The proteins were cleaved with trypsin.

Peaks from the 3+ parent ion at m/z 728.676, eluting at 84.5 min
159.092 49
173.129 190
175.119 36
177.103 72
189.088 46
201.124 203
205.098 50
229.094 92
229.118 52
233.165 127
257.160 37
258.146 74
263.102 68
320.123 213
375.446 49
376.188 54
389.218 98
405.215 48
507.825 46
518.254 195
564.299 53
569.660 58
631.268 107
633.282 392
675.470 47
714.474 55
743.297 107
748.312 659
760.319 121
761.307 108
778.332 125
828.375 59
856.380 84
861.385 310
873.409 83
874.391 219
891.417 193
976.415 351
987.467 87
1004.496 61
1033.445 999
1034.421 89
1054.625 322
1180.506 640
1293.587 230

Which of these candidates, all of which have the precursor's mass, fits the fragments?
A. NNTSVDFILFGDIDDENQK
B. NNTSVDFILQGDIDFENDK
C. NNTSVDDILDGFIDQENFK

Option A. Matches among the b and y ions: 14 for A, 8 for B and 2 for C.

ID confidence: 0.99
Annotated peaks: internal-FG-CO = 177.103 | internal-TS = 189.088 | internal-DI-CO = 201.124 | internal-FG = 205.098 | b2 = 229.094 | internal-DI = 229.118 | y2-H2O = 257.160 | y2-NH3 = 258.146 | internal-DF = 263.102 | internal-FGD = 320.123 | internal-DFI = 376.188 | y3 = 389.218 | y4 = 518.254 | b6 = 631.268 | y5 = 633.282 | y6 = 748.312 | b7-H2O = 760.319 | b7-NH3 = 761.307 | b7 = 778.332 | y7 = 861.385 | b8-H2O = 873.409 | b8-NH3 = 874.391 | b8 = 891.417 | y8 = 976.415 | b9-NH3 = 987.467 | b9 = 1004.496 | y9 = 1033.445 | y10 = 1180.506 | y11 = 1293.587